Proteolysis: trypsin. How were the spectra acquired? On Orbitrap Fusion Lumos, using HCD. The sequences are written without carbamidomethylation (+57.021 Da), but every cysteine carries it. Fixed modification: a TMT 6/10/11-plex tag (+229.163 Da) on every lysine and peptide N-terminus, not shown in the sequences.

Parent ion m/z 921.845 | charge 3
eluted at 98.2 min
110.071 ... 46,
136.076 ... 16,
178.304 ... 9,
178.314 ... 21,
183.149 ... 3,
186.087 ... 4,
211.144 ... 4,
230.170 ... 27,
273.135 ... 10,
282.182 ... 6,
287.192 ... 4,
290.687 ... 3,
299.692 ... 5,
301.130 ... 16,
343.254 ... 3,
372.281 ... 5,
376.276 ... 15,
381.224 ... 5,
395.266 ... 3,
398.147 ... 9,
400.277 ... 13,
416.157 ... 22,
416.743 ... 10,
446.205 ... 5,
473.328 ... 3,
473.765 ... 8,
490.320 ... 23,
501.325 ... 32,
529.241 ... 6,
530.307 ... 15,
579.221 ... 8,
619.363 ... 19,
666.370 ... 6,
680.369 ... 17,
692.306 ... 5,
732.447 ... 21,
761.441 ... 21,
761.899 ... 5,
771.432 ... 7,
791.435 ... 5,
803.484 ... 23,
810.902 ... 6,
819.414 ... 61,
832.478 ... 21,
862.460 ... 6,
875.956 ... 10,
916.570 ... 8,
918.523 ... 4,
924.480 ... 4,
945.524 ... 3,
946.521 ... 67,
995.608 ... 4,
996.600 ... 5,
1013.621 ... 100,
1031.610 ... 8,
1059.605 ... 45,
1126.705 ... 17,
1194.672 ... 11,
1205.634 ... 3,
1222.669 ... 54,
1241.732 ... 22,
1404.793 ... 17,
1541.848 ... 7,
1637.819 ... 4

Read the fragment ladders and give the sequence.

The neutral mass of the precursor (m/z 921.845, 3+) is 2762.513 Da.

Series: y; read from: C-terminus; start: water plus a proton (19.018):
y1 376.276: +357.258 = K(+229.16)
y2 490.320: +114.044 = N
y3 619.363: +129.043 = E
y4 732.447: +113.084 = L/I
y5 803.484: +71.037 = A
y6 916.570: +113.086 = L/I
y7 1013.621: +97.051 = P
y8 1126.705: +113.084 = L/I
y9 1241.732: +115.027 = D
y10 1404.793: +163.061 = Y
y11 1541.848: +137.055 = H
Interval from the last y ion to the full peptide (MH+): 1221.67 = an unread stretch

b ions: N-terminus first, starting mass one proton (1.007):
b1 287.192: +286.185 = G with the terminal +229.16
b2 400.277: +113.085 = L/I
b3 501.325: +101.048 = T
b5 761.441: +260.116 = a gap that could be L/I + M(+15.99), or P + Y
b6 832.478: +71.037 = A
b7 946.521: +114.043 = N
b8 1059.605: +113.084 = L/I
b9 1222.669: +163.064 = Y
b ion 1637.819: +415.150 = an unread stretch

The steps fix GLT[260.116 Da]ANLYHYDLPLALENK, where a mass stands for residues that they leave open. I and L are not distinguished.

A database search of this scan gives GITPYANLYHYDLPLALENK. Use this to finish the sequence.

- PY: calculated 260.116, observed 260.116
Total: 2762.505 Da calculated, 2762.513 Da from the precursor.

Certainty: firm
Peak labels: 110.071 immonium H, 136.076 immonium Y, 183.149 internal LP-CO, 186.087 internal AN, 211.144 internal LP, 230.170 cleaved tag, 273.135 internal YH-CO, 282.182 internal PLA, 287.192 b1, 301.130 internal YH, 372.281 a2, 376.276 y1, 395.266 internal LPLA, 400.277 b2, 416.157 internal HYD, 446.205 internal PYAN, 473.328 a3, 490.320 y2, 501.325 b3, 529.241 internal HYDL, 579.221 internal YHYD, 619.363 y3, 680.369 b10 2+, 732.447 y4, 761.441 b5, 761.899 b11 2+, 771.432 y11 2+, 803.484 y5, 810.902 b12-NH3 2+, 819.414 b12 2+, 832.478 b6, 875.956 b13 2+, 916.570 y6, 918.523 a7, 924.480 b14 2+, 946.521 b7, 995.608 y7-H2O, 996.600 y7-NH3, 1013.621 y7, 1031.610 a8, 1059.605 b8, 1126.705 y8, 1194.672 a9, 1205.634 b9-NH3, 1222.669 b9, 1241.732 y9, 1404.793 y10, 1541.848 y11, 1637.819 b12